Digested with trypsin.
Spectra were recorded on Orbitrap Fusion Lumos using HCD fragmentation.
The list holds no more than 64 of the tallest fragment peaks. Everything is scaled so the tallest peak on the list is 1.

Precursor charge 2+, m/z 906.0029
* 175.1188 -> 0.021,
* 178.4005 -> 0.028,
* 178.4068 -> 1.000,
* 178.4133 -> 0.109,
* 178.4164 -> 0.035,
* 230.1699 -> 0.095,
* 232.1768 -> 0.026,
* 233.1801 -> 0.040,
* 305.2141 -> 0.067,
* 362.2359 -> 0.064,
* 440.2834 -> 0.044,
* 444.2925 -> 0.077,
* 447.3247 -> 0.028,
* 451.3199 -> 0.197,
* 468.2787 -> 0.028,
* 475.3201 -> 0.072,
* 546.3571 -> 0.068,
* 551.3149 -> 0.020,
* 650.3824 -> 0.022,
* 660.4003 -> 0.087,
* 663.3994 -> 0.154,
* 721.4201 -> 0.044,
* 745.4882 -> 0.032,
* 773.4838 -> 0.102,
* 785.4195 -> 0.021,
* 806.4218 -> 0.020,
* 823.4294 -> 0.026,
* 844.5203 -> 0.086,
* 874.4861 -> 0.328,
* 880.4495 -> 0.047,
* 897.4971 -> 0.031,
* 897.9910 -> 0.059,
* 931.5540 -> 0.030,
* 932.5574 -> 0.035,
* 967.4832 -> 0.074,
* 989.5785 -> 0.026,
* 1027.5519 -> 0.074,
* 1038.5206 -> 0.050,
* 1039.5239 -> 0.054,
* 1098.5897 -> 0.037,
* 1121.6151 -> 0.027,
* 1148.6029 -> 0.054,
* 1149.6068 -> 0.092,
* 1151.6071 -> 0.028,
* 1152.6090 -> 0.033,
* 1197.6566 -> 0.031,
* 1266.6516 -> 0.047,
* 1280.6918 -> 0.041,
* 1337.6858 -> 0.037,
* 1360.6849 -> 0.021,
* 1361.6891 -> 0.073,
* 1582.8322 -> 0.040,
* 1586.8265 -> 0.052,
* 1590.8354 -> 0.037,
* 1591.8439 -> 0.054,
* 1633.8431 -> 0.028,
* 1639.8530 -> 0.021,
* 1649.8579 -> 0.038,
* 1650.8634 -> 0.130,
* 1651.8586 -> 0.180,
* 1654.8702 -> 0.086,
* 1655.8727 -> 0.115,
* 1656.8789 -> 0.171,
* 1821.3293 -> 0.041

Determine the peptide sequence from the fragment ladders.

The precursor sits at m/z 906.0029 with charge 2+, so the neutral mass is 1809.991 Da.

y ions, from the C-terminus, starting at water plus a proton (19.018):
y1 451.3199: +432.3021 = K(+304.21)
y3 663.3994: +212.0795 = a gap that could be D + P
y4 823.4294: +160.0300 = C(+57.02)
y5 880.4495: +57.0201 = G
y6 967.4832: +87.0337 = S
y7 1038.5206: +71.0374 = A
y8 1151.6071: +113.0865 = L/I
Going from the last y ion to the whole peptide (MH+): 659.39 = a gap (residues unknown)

Beginning at a proton (1.007), read the b ions from the N-terminus:
b1 362.2359: +361.2286 = G with the terminal +304.21
b2 475.3201: +113.0842 = L/I
b3 546.3571: +71.0370 = A
b4 660.4003: +114.0432 = N
b5 773.4838: +113.0835 = L/I
b6 844.5203: +71.0365 = A
b7 931.5540: +87.0337 = S
b9 1148.6029: +217.0489 = a gap that could be C(+57.02) + G
b11 1360.6849: +212.0820 = a gap that could be D + P
What remains between the final b ion and the whole peptide (MH+, less water)? 432.30 = K(+304.21)

These singly charged ions give only part of the sequence: [TMTpro]-GLANLASGC[Carbamidomethyl][gap 212.0820]K[TMTpro]. L is written for L/I.

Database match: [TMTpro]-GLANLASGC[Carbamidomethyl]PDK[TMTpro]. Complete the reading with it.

PD weighs 212.080, for the gap of 212.0820.
Total: 1809.990 Da calculated, 1809.991 Da from the precursor.

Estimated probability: 99%
Matched peaks:
| m/z | ion |
|---|---|
| 305.2141 | cleaved tag |
| 362.2359 | b1 |
| 447.3247 | a2 |
| 451.3199 | y1 |
| 475.3201 | b2 |
| 546.3571 | b3 |
| 660.4003 | b4 |
| 663.3994 | y3 |
| 745.4882 | a5 |
| 773.4838 | b5 |
| 823.4294 | y4 |
| 844.5203 | b6 |
| 880.4495 | y5 |
| 897.4971 | p-NH3^2 |
| 897.9910 | p-NH3^2 iso1 |
| 931.5540 | b7 |
| 932.5574 | b7 iso1 |
| 967.4832 | y6 |
| 1038.5206 | y7 |
| 1039.5239 | y7 iso1 |
| 1148.6029 | b9 |
| 1151.6071 | y8 |
| 1152.6090 | y8 iso1 |
| 1360.6849 | b11 |